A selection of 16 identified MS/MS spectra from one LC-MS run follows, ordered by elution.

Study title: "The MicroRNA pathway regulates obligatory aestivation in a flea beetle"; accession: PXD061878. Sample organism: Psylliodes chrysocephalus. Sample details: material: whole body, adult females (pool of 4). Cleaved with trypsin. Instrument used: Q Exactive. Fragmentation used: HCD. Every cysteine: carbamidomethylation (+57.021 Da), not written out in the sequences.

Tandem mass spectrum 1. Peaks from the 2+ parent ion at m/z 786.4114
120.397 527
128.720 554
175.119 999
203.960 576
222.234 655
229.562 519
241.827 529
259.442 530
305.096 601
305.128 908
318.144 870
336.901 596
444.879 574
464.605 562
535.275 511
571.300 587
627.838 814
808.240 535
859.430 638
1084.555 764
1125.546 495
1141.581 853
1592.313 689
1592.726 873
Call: GPYLGPKPSEENKR (confidence 90%)
Modified residues: none
Intensity explained: 35%
Source protein: Calponin-homology (CH) domain-containing protein (PSYICH_LOCUS6789, A0A9P0GE06)
Taxon: Psylliodes chrysocephalus
Measured neutral mass: 1570.808 Da
Peak labels: y1 at 175.12, b3 at 318.14, y10 at 1141.58, y11^2+ at 627.84, y9 at 1084.56, y7 at 859.43, y10^2+ at 571.30

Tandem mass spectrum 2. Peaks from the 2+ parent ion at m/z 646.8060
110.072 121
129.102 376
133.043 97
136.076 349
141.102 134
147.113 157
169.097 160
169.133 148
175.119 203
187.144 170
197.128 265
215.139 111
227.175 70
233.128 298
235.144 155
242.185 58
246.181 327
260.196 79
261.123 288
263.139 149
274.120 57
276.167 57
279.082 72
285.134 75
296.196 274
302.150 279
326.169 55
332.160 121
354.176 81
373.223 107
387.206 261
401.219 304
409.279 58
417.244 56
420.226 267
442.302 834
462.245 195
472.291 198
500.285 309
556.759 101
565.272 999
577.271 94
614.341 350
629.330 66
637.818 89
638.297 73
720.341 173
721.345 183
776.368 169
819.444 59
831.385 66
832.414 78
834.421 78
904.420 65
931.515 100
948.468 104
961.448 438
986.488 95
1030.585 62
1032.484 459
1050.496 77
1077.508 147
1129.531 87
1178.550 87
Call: YPAGQQADWTR (confidence 99%)
Modified residues: none
Intensity explained: 35%
Source protein: Piwi (PSYICH_LOCUS14431, A0A9P0D8T4)
Taxon: Psylliodes chrysocephalus
Measured neutral mass: 1291.597 Da
Peak labels: y10^2+ at 565.27, y9 at 1032.48, y8 at 961.45, Imm-Y at 136.08, a2 at 233.13, b2 at 261.12, y1 at 175.12, y3 at 462.25, y6 at 776.37, b3 at 332.16, y10-17^2+ at 556.76, y4 at 577.27, y10 at 1129.53, internal PAGQ at 354.18, parent-17^2+ at 638.30, y7 at 904.42, y2 at 276.17

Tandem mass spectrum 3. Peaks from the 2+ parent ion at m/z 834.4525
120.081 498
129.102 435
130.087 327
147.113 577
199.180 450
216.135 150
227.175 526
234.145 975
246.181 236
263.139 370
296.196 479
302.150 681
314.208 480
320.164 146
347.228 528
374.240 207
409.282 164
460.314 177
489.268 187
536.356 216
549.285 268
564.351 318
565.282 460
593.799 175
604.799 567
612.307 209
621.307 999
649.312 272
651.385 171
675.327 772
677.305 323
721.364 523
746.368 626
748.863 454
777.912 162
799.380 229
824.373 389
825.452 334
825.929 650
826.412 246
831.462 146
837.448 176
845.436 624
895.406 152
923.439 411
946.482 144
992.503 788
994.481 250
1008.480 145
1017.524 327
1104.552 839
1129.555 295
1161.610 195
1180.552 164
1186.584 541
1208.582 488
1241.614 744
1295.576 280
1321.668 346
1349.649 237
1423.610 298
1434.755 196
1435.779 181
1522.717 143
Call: LLSIHSADENQIISK (confidence 99%)
Modified residues: none
Intensity explained: 53%
Source protein: C-type lectin domain-containing protein (PSYICH_LOCUS3182, A0A9P0CPQ3)
Taxon: Psylliodes chrysocephalus
Measured neutral mass: 1666.890 Da
Peak labels: y11^2+ at 621.31, y2 at 234.15, y10 at 1104.55, y11 at 1241.61, parent-17^2+ at 825.93, y1 at 147.11, b11^2+ at 604.80, y3 at 347.23, b2 at 227.18, y13^2+ at 721.36, b11 at 1208.58, b3 at 314.21, b3-18 at 296.20, a2 at 199.18, y1-18 at 129.10, b12 at 1321.67, parent-18^2+ at 825.45, y1-17 at 130.09, y9 at 1017.52, b5 at 564.35, a5 at 536.36, y11-18^2+ at 612.31, b13 at 1434.76, y4 at 460.31, b8 at 837.45, b6 at 651.39, b4-18 at 409.28, y14^2+ at 777.91, y2-18 at 216.14, y7 at 831.46, y8 at 946.48
Further peaks fit a co-eluting peptide: ATFYGHFVAGEDQVK (2+), giving y2 at 246.18, y3 at 374.24, y4 at 489.27, y6 at 675.33, b6 at 677.31, y7 at 746.37, b7 at 824.37, y8 at 845.44, b8 at 923.44, y9 at 992.50, b9 at 994.48, y11 at 1186.58, b12 at 1295.58, y12 at 1349.65

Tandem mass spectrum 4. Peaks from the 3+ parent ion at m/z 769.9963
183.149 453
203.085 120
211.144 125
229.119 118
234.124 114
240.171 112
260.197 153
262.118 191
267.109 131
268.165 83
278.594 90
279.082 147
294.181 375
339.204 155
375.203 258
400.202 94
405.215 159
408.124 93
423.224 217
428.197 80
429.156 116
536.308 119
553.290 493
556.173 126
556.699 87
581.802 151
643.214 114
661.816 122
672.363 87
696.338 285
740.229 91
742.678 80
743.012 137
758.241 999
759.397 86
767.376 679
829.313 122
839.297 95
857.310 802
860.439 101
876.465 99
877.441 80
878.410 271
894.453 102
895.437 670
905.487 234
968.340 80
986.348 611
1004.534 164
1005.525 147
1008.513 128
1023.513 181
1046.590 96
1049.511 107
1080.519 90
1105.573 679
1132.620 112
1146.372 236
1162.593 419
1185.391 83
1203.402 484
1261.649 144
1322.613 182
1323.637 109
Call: HECESDVECGPIQACIEFK (confidence 99%)
Modified residues: only the fixed ones
Intensity explained: 73%
Source protein: EGF-like domain-containing protein (PSYICH_LOCUS3499, A0A9P0G6Z4)
Taxon: Psylliodes chrysocephalus
Measured neutral mass: 2306.967 Da
Peak labels: b6 at 758.24, b7 at 857.31, y9 at 1105.57, y6 at 767.38, y7 at 895.44, b8 at 986.35, y9^2+ at 553.29, b10 at 1203.40, internal PI-28 at 183.15, y10 at 1162.59, y2 at 294.18, y5 at 696.34, y7-17 at 878.41, b9 at 1146.37, y3 at 423.22, y11 at 1322.61, y3-18 at 405.22, internal PIQ at 339.20, y10^2+ at 581.80, b2 at 267.11, y8 at 1008.51, internal PI at 211.14, a7 at 829.31, y11^2+ at 661.82, y4 at 536.31, internal VE at 229.12, b7^2+ at 429.16, b5 at 643.21, b7-18 at 839.30, b6-18 at 740.23, b4^2+ at 278.59, b10-18 at 1185.39, internal GPI at 268.17, b8-18 at 968.34, internal CGPI at 428.20

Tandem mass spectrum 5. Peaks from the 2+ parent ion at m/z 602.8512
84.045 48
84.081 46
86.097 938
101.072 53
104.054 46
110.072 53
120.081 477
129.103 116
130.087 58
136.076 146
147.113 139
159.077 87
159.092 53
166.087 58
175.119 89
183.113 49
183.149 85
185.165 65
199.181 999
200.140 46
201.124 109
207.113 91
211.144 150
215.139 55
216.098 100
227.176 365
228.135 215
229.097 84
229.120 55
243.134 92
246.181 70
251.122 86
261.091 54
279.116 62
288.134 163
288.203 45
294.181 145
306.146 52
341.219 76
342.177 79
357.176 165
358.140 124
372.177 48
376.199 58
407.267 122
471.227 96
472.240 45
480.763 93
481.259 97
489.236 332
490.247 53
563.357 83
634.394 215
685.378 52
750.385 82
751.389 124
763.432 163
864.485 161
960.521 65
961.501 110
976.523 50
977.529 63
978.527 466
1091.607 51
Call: LLNTEAGVLFK (confidence 99%)
Modified residues: none
Intensity explained: 64%
Source protein: Glucosidase II subunit alpha (PSYICH_LOCUS15423, A0A9P0GMK9)
Taxon: Psylliodes chrysocephalus
Measured neutral mass: 1203.688 Da
Peak labels: a2 at 199.18, Imm-L/I at 86.10, Imm-F at 120.08, y9 at 978.53, b2 at 227.18, internal LN at 228.14, y6 at 634.39, internal EAGV at 357.18, y7 at 763.43, y8 at 864.49, y2 at 294.18, y1 at 147.11, y3 at 407.27, y1-18 at 129.10, y9-17 at 961.50, internal NT at 216.10, y9-17^2+ at 481.26, y9-18^2+ at 480.76, y5 at 563.36, b3 at 341.22, y9-18 at 960.52, y1-17 at 130.09, y10 at 1091.61, Imm-E-18 at 84.05, Imm-K-17 at 84.08, internal LN-28 at 200.14

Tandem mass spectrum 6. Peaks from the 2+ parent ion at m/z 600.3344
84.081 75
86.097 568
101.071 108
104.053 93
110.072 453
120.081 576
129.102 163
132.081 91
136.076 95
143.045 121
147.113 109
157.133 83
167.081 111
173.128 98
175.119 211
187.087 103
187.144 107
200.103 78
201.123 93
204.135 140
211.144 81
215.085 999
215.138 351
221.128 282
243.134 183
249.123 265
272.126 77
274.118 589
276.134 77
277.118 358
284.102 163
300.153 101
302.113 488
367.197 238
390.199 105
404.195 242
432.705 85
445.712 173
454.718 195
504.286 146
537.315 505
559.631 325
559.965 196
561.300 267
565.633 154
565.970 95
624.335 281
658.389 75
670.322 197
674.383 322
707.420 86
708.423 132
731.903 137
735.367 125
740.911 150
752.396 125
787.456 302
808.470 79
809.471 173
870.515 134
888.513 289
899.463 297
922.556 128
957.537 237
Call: IEGLEELQLR (confidence 90%)
Modified residues: none
Intensity explained: 14%
Source protein: Uncharacterized protein (PSYICH_LOCUS2259, A0A9P0CAL1)
Taxon: Psylliodes chrysocephalus
Measured neutral mass: 1198.654 Da
Peak labels: Imm-L/I at 86.10, a2 at 215.14, y8 at 957.54, y1 at 175.12, b2 at 243.13, Imm-Q at 101.07, b3 at 300.15, y5 at 658.39
Further peaks fit a co-eluting peptide: DWFQGTVYGK (2+), giving y1 at 147.11, y2 at 204.14, b2 at 302.11, y3 at 367.20, y6 at 624.34, y7 at 752.40, y8 at 899.46

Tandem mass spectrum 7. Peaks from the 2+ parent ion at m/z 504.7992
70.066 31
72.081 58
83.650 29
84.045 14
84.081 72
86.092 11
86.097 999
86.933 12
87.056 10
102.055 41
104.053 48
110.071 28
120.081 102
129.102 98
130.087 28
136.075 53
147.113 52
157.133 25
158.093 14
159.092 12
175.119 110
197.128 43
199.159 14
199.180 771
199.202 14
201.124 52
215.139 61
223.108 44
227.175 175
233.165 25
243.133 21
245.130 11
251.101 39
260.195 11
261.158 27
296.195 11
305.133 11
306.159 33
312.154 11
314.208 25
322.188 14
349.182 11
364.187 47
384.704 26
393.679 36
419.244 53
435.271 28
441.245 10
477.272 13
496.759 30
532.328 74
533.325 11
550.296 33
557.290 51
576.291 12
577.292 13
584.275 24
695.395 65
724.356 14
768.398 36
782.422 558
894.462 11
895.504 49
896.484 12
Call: LISYLLMR (confidence 99%)
Modified residues: none
Intensity explained: 72%
Measured neutral mass: 1007.584 Da
Peak labels: Imm-L/I at 86.10, a2 at 199.18, y6 at 782.42, b2 at 227.18, y1 at 175.12, y4 at 532.33, y5 at 695.40, y3 at 419.24, Imm-Y at 136.08, internal IS at 201.12, y7 at 895.50, Imm-M at 104.05, internal ISY at 364.19, internal SY-28 at 223.11, internal SY at 251.10, y2 at 306.16, b3 at 314.21, y1-17 at 158.09, b4 at 477.27, b3-18 at 296.20, internal LM at 245.13

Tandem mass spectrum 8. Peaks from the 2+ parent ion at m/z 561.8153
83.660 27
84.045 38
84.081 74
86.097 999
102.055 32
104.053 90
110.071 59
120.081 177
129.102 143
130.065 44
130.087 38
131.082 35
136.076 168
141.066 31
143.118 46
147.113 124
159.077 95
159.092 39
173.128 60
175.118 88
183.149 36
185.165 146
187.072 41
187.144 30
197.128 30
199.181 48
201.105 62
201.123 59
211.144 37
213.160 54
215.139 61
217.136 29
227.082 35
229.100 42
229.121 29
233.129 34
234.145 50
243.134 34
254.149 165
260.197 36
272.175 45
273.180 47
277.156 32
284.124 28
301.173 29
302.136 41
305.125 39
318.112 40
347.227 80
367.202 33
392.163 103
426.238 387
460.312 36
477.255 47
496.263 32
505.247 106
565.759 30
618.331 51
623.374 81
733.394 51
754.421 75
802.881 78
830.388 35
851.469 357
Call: ASLPMYLLSK (confidence 99%)
Modified residues: none
Intensity explained: 68%
Source protein: Asparagine synthetase [glutamine-hydrolyzing] (PSYICH_LOCUS772, A0A9P0CJG6)
Taxon: Psylliodes chrysocephalus
Measured neutral mass: 1121.616 Da
Peak labels: Imm-L/I at 86.10, y7^2+ at 426.24, y7 at 851.47, Imm-Y at 136.08, b3-18 at 254.15, y1-18 at 129.10, y1 at 147.11, internal LPMY at 505.25, internal PMY at 392.16, b2 at 159.08, Imm-M at 104.05, y5 at 623.37, y3 at 347.23, y6 at 754.42, Imm-K-17 at 84.08, internal PM-28 at 201.11, internal SL-28 at 173.13, internal SL at 201.12, internal PMYLL at 618.33, y2 at 234.15, internal PM at 229.10, y1-17 at 130.09, internal LP at 211.14, internal LP-28 at 183.15, y4 at 460.31, a2 at 131.08, internal YL at 277.16, b2-18 at 141.07

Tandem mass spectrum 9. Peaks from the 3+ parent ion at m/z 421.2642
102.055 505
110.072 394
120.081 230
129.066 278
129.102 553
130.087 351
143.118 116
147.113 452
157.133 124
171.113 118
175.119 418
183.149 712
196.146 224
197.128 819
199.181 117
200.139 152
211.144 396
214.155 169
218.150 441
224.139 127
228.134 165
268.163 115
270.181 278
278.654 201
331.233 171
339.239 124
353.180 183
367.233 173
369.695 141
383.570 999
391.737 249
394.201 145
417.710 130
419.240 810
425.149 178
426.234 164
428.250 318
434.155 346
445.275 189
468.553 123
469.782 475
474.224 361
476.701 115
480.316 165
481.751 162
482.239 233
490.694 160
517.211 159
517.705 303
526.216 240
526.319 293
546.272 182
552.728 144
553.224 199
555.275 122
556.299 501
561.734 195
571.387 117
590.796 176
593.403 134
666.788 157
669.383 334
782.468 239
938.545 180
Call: LPLGVLIHPFR (confidence 99%)
Modified residues: none
Intensity explained: 41%
Source protein: Protein transport protein Sec24A (PSYICH_LOCUS534, A0A9P0G5F2)
Taxon: Psylliodes chrysocephalus
Measured neutral mass: 1260.771 Da
Peak labels: y10^3+ at 383.57, y3 at 419.24, a2 at 183.15, y4 at 556.30, y8^2+ at 469.78, y1 at 175.12, b2 at 211.14, Imm-H at 110.07, y5 at 669.38, y9^2+ at 526.32, internal LGV at 270.18, y6^2+ at 391.74, y6 at 782.47, Imm-F at 120.08, y4^2+ at 278.65, internal PLGV at 367.23, b5 at 480.32, b6 at 593.40, internal PLG at 268.16

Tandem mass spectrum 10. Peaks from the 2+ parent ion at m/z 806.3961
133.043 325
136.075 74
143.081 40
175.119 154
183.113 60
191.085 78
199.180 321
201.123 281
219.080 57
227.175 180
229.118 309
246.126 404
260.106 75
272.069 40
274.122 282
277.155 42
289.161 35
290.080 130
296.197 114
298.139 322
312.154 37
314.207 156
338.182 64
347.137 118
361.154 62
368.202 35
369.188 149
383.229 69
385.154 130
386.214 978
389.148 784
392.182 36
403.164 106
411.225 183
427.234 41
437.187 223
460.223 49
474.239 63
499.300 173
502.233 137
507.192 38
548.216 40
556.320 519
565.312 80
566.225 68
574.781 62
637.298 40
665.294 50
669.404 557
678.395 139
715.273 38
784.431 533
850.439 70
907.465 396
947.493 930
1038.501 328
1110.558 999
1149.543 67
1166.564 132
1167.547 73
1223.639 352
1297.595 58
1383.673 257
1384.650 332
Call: VECLYYDLGLPNR (confidence 99%)
Modified residues: only the fixed ones
Intensity explained: 71%
Source protein: Isocitrate dehydrogenase [NADP] (PSYICH_LOCUS5210, A0A9P0CM69)
Taxon: Psylliodes chrysocephalus
Measured neutral mass: 1610.778 Da
Peak labels: y9 at 1110.56, y3 at 386.21, y8 at 947.49, b3 at 389.15, y6 at 669.40, y7 at 784.43, y5 at 556.32, internal CL-28 at 246.13, y10 at 1223.64, Imm-C(cam) at 133.04, b2 at 229.12, internal CL at 274.12, a2 at 201.12, y11 at 1383.67, internal CLY at 437.19, y4 at 499.30, y1 at 175.12, y3-17 at 369.19, b4 at 502.23, internal ECL-18 at 385.15, internal EC at 290.08, internal ECL at 403.16, Imm-Y at 136.08, internal ECLY at 566.23, a4 at 474.24, a3 at 361.15, b5 at 665.29, internal LY at 277.16, a5 at 637.30, internal EC-18 at 272.07, internal YDL at 392.18, y3-18 at 368.20, y2 at 289.16
Further peaks fit a co-eluting peptide: IISMQMGGDLGAVYR (2+), giving b2 at 227.18, b3 at 314.21, y2 at 338.18, y5 at 565.31, y6 at 678.40, y8 at 850.44, y9 at 907.47, y10 at 1038.50, y11 at 1166.56, y12 at 1297.60

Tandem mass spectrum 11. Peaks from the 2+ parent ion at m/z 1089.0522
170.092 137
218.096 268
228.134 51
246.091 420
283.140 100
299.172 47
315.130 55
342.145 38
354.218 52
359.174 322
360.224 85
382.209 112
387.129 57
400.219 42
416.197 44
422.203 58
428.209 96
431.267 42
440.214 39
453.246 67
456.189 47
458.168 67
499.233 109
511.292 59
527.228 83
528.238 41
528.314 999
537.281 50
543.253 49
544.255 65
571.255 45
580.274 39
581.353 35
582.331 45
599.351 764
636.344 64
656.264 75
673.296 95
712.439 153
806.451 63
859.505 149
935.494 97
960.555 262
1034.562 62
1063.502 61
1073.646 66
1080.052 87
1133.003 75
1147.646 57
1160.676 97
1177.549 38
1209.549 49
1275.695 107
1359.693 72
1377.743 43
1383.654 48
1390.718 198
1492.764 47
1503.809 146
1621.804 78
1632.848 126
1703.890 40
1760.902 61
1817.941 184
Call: NMLGGAELDDSITFIAPANVK via the M+1 peak (confidence 90%)
Modified residues: none
Intensity explained: 75%
Measured neutral mass: 2176.090 Da (M+1 peak)
Peak labels: y5 at 528.31, y6 at 599.35, b2 at 246.09, b3 at 359.17, a2 at 218.10, y9 at 960.56, y13 at 1390.72, y18 at 1817.94, y7 at 712.44, y8 at 859.51, y14 at 1503.81, y15 at 1632.85, internal PANV at 382.21, y12 at 1275.70, internal PAN at 283.14, y11 at 1160.68, b7 at 673.30, parent-17^2+ at 1080.05, y3 at 360.22, b6-17 at 527.23, b7-17 at 656.26, y10 at 1073.65, b6 at 544.26, y17 at 1760.90, y5-17 at 511.29, internal GGAE at 315.13, internal LGG at 228.13, internal LGGA at 299.17, b5-17 at 456.19, y6-17 at 582.33, b4 at 416.20, y4 at 431.27, y16 at 1703.89, b3-17 at 342.15

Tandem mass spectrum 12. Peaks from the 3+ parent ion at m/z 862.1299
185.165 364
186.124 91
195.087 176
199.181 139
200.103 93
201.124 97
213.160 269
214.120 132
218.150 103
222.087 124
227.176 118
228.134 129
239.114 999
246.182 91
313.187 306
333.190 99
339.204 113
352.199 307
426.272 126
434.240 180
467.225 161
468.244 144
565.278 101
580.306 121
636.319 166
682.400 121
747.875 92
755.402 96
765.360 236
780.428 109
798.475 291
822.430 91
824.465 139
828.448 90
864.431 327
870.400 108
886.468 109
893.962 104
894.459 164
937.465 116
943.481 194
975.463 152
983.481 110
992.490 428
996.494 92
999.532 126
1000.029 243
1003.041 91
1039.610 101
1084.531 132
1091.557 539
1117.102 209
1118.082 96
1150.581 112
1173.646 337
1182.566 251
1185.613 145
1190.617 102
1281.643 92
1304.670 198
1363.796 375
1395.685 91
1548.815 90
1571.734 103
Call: THIDILEDFHPNLLQPLQEIAK (confidence 99%)
Modified residues: none
Intensity explained: 39%
Source protein: Uridine 5'-monophosphate synthase (PSYICH_LOCUS11791, A0A9P0GGE8)
Taxon: Psylliodes chrysocephalus
Measured neutral mass: 2583.368 Da
Peak labels: b2 at 239.11, y12 at 1363.80, y20^2+ at 1173.65, b3 at 352.20, y7 at 798.48, y19^2+ at 1117.10, b15^2+ 13C at 894.46, b4 at 467.23, internal PLQE at 468.24, y14^2+ at 824.47, b9 at 1084.53, b5 at 580.31, y12^2+ at 682.40, b8 at 937.47, internal LQP at 339.20, b15^2+ at 893.96, y2 at 218.15, y9 at 1039.61, y2-17 at 201.12, b7 at 822.43, y17^2+ at 1003.04, y21^3+ at 828.45

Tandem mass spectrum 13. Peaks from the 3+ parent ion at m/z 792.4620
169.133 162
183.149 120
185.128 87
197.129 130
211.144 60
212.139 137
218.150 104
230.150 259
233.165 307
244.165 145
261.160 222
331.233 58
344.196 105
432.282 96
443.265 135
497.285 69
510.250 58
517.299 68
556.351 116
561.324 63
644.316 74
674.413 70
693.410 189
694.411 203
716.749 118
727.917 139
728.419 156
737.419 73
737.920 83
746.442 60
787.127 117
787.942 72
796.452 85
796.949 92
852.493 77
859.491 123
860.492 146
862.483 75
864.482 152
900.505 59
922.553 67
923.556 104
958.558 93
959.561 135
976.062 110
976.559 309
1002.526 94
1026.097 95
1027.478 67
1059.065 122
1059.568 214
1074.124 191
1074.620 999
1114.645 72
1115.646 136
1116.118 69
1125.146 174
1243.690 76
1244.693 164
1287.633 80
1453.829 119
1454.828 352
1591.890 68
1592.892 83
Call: KTPVFVLHPIEGVVNALETLAK (confidence 99%)
Modified residues: none
Intensity explained: 25%
Source protein: Fatty acid synthase (PSYICH_LOCUS15116, A0A9P0DBQ1)
Taxon: Psylliodes chrysocephalus
Measured neutral mass: 2374.364 Da
Peak labels: b2 at 230.15, internal PVFVLH at 693.41, y7-17 at 728.42, b2-18 at 212.14, internal PVFV at 443.27, y8 at 859.49, y14 at 1453.83, internal PVFVL at 556.35, internal PVF at 344.20, y2 at 218.15, y4 at 432.28, y9 at 958.56, y16^2+ at 852.49, y12 at 1243.69, y11 at 1114.65, y6 at 674.41, internal FVLH at 497.29, b8 at 922.55, y5 at 561.32, y3 at 331.23

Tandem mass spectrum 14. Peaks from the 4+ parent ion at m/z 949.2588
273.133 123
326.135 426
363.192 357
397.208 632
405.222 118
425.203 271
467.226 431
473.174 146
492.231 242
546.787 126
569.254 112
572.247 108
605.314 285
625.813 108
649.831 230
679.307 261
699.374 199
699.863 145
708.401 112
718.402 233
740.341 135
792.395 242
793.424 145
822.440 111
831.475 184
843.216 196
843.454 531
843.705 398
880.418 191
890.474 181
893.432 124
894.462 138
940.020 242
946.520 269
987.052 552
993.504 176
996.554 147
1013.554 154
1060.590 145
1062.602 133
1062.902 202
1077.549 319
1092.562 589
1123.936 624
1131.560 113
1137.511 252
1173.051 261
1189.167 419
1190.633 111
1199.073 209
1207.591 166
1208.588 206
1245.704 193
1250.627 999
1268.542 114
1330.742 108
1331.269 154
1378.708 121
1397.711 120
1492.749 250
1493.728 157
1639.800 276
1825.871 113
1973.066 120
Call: [Gln->pyro-Glu]-QVDVPSFSGSFGILPAHVPTLAVLKPGVVTVYEDSGK (confidence 90%)
Modified residues: cyclisation to pyroglutamate on the N-terminus
Intensity explained: 35%
Source protein: ATP synthase F(1) complex subunit delta, mitochondrial (PSYICH_LOCUS3320, A0A9P0CQA7)
Taxon: Psylliodes chrysocephalus
Measured neutral mass: 3793.006 Da
Peak labels: y12 at 1250.63, a4 at 397.21, y33^3+ at 1123.94, y19^2+ at 987.05, b3 at 326.14, y23^2+ at 1189.17, b4 at 425.20, y24^2+ at 1245.70, y8-18 at 880.42, y16^2+ at 831.48, y30^3+ at 1013.55, y13 at 1378.71, y19 at 1973.07, internal PAHV at 405.22, y16-18^2+ at 822.44, y12^2+ at 625.81, y26^2+ at 1330.74

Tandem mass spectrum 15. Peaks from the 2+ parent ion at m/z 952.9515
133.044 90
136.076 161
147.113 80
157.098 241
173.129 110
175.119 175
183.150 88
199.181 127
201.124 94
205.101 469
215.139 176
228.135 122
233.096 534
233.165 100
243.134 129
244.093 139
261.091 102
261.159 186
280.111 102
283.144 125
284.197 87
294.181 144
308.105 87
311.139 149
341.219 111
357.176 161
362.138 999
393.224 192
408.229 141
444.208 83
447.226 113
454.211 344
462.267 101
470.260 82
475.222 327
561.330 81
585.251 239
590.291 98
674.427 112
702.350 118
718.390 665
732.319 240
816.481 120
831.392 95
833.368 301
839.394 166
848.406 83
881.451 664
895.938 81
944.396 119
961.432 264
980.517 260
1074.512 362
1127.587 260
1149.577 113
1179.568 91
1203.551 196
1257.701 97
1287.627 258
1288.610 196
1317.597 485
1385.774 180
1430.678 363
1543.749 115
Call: TMEILNELQTFMCFK (confidence 99%)
Modified residues: only the fixed ones
Intensity explained: 55%
Source protein: 27 kDa hemolymph protein (PSYICH_LOCUS15510, A0A9P0DDS2)
Taxon: Psylliodes chrysocephalus
Measured neutral mass: 1903.888 Da
Peak labels: b3 at 362.14, b2 at 233.10, y10 at 1317.60, a2 at 205.10, y11 at 1430.68, y8 at 1074.51, y3 at 454.21, b4 at 475.22, y6 at 833.37, y7 at 961.43, y5 at 732.32, y4 at 585.25, y9 at 1203.55, internal EI-28 at 215.14, internal LNE at 357.18, y2 at 294.18, internal NE at 244.09, internal EI at 243.13, internal LN at 228.14, y7-17 at 944.40, b6 at 702.35, a4 at 447.23, internal ILN at 341.22, internal ME at 261.09, internal CF-28 at 280.11, b7 at 831.39, Imm-C(cam) at 133.04, internal CF at 308.11, internal EILN at 470.26, y1 at 147.11

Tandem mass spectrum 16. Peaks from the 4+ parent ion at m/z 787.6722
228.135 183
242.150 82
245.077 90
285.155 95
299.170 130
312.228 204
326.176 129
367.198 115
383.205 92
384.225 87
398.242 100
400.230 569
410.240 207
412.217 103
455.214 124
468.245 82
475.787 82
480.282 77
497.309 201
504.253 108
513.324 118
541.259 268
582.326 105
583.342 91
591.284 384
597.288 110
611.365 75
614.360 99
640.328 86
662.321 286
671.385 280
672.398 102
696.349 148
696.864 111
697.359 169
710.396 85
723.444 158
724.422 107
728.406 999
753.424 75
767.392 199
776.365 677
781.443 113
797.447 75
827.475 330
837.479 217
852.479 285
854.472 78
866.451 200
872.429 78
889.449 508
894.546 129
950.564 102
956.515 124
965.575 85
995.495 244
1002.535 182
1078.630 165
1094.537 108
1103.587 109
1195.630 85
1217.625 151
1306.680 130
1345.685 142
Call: VIVPSNIEPIDEVLNAVQNTLLNASNNTR (confidence 90%)
Modified residues: none
Intensity explained: 38%
Source protein: Large proline-rich protein BAG6 (PSYICH_LOCUS6434, A0A9P0G8W4)
Taxon: Psylliodes chrysocephalus
Measured neutral mass: 3146.660 Da
Peak labels: y7 at 776.37, y8 at 889.45, y5 at 591.28, y6 at 662.32, b8 at 852.48, internal PSNIE at 541.26, b3 at 312.23, y9 at 1002.54, b7 at 723.44, y11 at 1217.63, y12 at 1345.69, internal LNA at 299.17, b12 at 1306.68, internal EPID at 455.21, y10 at 1103.59, y4 at 504.25, internal PSNI at 412.22, internal VLNA at 398.24, internal NAV at 285.16, y8-17 at 872.43